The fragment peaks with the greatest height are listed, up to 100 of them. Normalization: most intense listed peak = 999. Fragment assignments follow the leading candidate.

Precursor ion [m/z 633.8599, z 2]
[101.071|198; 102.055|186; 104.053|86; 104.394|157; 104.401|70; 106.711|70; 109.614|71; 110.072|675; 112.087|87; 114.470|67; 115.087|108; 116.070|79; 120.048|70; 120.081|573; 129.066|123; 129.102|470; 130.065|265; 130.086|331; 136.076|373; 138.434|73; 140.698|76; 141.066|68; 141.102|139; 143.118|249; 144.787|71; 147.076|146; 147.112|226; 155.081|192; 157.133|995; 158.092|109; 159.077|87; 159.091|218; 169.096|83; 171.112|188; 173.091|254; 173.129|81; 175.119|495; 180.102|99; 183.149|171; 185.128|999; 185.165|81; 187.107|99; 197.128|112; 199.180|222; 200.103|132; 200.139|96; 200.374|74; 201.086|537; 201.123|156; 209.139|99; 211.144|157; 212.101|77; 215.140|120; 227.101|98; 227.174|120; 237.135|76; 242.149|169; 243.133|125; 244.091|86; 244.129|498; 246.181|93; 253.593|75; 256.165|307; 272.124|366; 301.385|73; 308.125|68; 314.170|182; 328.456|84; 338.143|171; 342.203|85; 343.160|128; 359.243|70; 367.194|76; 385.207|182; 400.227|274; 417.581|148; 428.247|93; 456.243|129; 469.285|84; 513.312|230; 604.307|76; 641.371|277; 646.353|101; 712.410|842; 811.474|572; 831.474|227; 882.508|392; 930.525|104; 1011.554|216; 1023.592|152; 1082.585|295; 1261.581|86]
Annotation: y(1) +Q at 147.08; y(2) +P at 244.13; y(3) +R at 400.23; y(4) +L at 513.31; y(5) +Q at 641.37; y(6) +A at 712.41; y(7) +V at 811.47; y(8) +A at 882.51; y(9) +E at 1011.55; y(10) +A at 1082.59; b(2) +AL at 185.13; b(3) +A at 256.17; b(4) +E at 385.21; b(5) +A at 456.24; b(10) at 1023.59; y(1)-H2O at 129.07; y(2)-NH3 at 227.10; b(4)-H2O at 367.19; a(2) at 157.13; a(5) at 428.25; internal AVA at 242.15; internal AEA at 272.12; internal LAE at 314.17; internal AQLR at 469.29; imm Q at 101.07; imm E at 102.06; imm R-NH3 at 112.09
Candidates:
1. ALAEAVAQLRPQ [high]
Modified residues: none | Monoisotopic mass: 1265.7092 Da | Precursor mass error: -3.1 ppm | Intensity explained: 44% | Bond coverage: 10 of 11 | Organism: Bordetella bronchiseptica | Observed mass: 1265.705 Da | Residues the ladder does not order: A1-L2

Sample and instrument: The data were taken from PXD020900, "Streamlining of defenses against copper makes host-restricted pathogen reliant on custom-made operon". Sample species: Bordetella bronchiseptica. Experimental condition: material: cells; medium: Stainer-Scholte medium. The digesting enzyme was trypsin. Data acquired on Q Exactive.